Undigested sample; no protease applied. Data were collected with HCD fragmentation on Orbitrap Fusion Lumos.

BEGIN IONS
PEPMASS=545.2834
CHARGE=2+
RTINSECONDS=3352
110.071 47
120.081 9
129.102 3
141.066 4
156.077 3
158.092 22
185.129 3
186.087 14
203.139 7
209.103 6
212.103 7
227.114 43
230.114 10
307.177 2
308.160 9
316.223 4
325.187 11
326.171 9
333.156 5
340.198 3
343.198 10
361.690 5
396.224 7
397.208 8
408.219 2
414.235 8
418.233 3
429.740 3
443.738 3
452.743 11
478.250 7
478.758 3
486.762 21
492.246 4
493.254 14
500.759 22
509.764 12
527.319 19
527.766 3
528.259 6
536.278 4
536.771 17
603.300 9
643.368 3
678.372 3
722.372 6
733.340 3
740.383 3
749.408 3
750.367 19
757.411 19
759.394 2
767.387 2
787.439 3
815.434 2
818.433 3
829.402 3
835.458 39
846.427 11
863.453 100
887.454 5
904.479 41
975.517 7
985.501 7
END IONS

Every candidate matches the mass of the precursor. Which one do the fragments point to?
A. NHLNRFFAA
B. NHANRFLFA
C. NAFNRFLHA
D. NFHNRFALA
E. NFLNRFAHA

C (NAFNRFLHA). Matched fragment ions of the b and y series: 3 for A, 2 for B, 13 for C, 3 for D and 4 for E.

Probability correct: 99%
Peak labels: 227.114 y2, 340.198 y3, 643.368 y5, 757.411 y6, 904.479 y7, 452.743 y7^2, 975.517 y8, 186.087 b2, 333.156 b3, 603.300 b5, 750.367 b6, 863.453 b7, 500.759 b8^2, 209.103 y2-H2O, 740.383 y6-NH3, 887.454 y7-NH3, 733.340 b6-NH3, 846.427 b7-NH3, 492.246 b8-NH3^2, 158.092 a2, 722.372 a6, 835.458 a7, 536.278 precursor-H2O^2, 536.771 precursor-NH3^2, 110.071 immonium H, 120.081 immonium F